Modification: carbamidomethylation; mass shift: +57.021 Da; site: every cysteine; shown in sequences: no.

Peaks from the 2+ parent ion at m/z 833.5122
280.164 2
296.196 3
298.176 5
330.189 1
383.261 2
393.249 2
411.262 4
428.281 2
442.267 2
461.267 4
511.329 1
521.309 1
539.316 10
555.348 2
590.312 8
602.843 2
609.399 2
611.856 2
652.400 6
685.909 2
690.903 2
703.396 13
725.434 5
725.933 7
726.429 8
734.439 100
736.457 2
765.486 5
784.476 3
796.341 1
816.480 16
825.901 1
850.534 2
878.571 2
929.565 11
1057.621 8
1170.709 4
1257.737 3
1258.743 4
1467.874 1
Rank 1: VVPLSLQLLLENTVK
Estimated probability: 0.99
Molecular formula: C77H136N18O22
Share of listed intensity explained: 87%
Bond coverage: 10 of 14
Observed mass: 1665.010 Da
Stretches of unproven order: N12-K15
Marked peaks:
280.164	int. PLS-H2O
296.196	b3
298.176	int. PLS
442.267	int. LSLQ
461.267	y4
539.316	int. PLSLQ
590.312	y5
609.399	b6
652.400	int. PLSLQL
685.909	y12++
703.396	y6
725.434	y13-H2O++
725.933	y13-NH3++
726.429	y13-NH3++ M+1
734.439	y13++
816.480	y7
850.534	b8
929.565	y8
1057.621	y9
1170.709	y10
1257.737	y11
1258.743	y11 M+1
1467.874	y13

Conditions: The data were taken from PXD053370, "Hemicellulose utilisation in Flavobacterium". The sample is from Flavobacterium sp. F52. The sample: strain: DSM2064 (UW101); material: whole cells; medium: minimal A medium with xyloglucan. enzyme=trypsin. Instrument | Orbitrap Fusion.